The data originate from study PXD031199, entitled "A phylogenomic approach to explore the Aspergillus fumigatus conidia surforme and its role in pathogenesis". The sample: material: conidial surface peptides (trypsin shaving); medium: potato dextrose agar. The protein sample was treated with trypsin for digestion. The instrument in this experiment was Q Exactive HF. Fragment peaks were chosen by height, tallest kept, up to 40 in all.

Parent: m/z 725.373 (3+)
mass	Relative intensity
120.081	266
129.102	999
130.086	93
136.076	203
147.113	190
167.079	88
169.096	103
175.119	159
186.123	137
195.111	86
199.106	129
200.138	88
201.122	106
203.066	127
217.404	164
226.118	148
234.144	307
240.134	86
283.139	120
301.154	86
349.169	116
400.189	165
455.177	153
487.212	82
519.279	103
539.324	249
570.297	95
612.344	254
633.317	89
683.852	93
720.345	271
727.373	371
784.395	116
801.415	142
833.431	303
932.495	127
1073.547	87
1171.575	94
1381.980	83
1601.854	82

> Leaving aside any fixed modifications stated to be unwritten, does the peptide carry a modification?
None to report.

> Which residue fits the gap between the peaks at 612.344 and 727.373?
Observed difference: 115.029. Matching residue: aspartate (D). Residue mass: 115.027.

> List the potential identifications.
QRDIVDGKDSQVLSNGLDSK
How sure: secure, 99%
Also possible: none found

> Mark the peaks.
129.10 is y1-H2O; 130.09 is y1-NH3; 147.11 is y1; 234.14 is y2; 349.17 is y3; 400.19 is b3; 519.28 is y5; 612.34 is b5; 633.32 is y6; 720.35 is y7; 727.37 is b6; 784.40 is b7; 833.43 is y8; 932.50 is y9

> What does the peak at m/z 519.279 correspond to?
The ion y5 accounts for m/z 519.279: the last 5 residues (GLDSK), charge 1+.

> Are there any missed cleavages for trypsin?
2, namely after R2 and K8.

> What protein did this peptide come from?
40S ribosomal protein S18 (ALT_0142, A0AAN4T6E0, Aspergillus lentulus), residues 89 to 108; it is shared, with other genes numbering 1.